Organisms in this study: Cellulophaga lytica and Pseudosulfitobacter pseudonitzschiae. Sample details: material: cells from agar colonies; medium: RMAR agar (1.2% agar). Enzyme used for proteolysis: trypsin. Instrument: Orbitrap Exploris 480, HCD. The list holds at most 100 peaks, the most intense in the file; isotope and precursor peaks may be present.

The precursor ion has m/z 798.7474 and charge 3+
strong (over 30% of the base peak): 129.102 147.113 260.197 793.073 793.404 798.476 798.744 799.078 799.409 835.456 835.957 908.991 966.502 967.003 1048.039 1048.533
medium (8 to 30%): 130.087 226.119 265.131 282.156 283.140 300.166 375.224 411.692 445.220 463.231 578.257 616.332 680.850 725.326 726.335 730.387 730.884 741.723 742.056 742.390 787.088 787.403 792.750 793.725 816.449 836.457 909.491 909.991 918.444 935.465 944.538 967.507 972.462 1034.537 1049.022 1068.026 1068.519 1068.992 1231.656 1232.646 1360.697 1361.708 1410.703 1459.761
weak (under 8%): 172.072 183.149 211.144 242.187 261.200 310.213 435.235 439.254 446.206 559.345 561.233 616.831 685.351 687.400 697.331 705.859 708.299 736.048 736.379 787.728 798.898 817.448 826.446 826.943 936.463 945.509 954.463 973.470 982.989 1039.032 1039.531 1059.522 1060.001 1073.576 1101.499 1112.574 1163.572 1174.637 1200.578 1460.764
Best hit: GNKYDFPIVEGTEKEQAIDIK
Match confidence: 99%
Other contenders: -
Molecular formula: C107H168N26O36
Error: +3.7 ppm
Intensity explained: 85%
Bond coverage: 18 of 20
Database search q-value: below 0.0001
Protein: Citrate synthase (Celly_2176, F0RF22)
Organism: Cellulophaga lytica
Residues the ladder does not order: G1-N2, A17-I18
Fragment annotation: y1-18 (129.102), y1-17 (130.087), y1 (147.113), b2 (172.072), int(PI-28) (183.149), int(PI) (211.144), y2-18 (242.187), y2 (260.197), y2 M+1 (261.200), b3-18 (282.156), b3-17 (283.140), b3 (300.166), int(PIV) (310.213), y3 (375.224), b7^2+ (411.692), a4 (435.235), int(PIVE) (439.254), b4-18 (445.220), b4-17 (446.206), b4 (463.231), y5 (559.345), b5-17 (561.233), b5 (578.257), y11^2+ (616.332), y11^2+ M+1 (616.831), y12^2+ (680.850), y6 (687.400), a6 (697.331), b6-17 (708.299), b6 (725.326), b6 M+1 (726.335), y13^2+ (730.387), y13^2+ M+1 (730.884), y19^3+ (741.723), y19^3+ M+1 (742.056), y19^3+ M+2 (742.390), precursor-18^3+ (792.750), precursor-17^3+ (793.073), precursor-17^3+ M+1 (793.404), precursor^3+ (798.744), precursor^3+ M+1 (799.078), precursor^3+ M+2 (799.409), y7 (816.449), y7 M+1 (817.448), y15-18^2+ (826.446), y15-18^2+ M+1 (826.943), y15^2+ (835.456), y15^2+ M+1 (835.957), y15^2+ M+2 (836.457), y16^2+ (908.991), y16^2+ M+1 (909.491), y16^2+ M+2 (909.991), b16^2+ (918.444), b8 (935.465), b8 M+1 (936.463), y8 (944.538), y17^2+ (966.502), y17^2+ M+1 (967.003), y17^2+ M+2 (967.507), b9 (1034.537), y18-18^2+ (1039.032), y18-18^2+ M+1 (1039.531), y18^2+ (1048.039), y18^2+ M+1 (1048.533), b19^2+ (1068.026), b19^2+ M+1 (1068.519), y9 (1073.576), b10 (1163.572), y10 (1174.637), y11 (1231.656), y12 (1360.697), y12 M+1 (1361.708), y13 (1459.761), y13 M+1 (1460.764)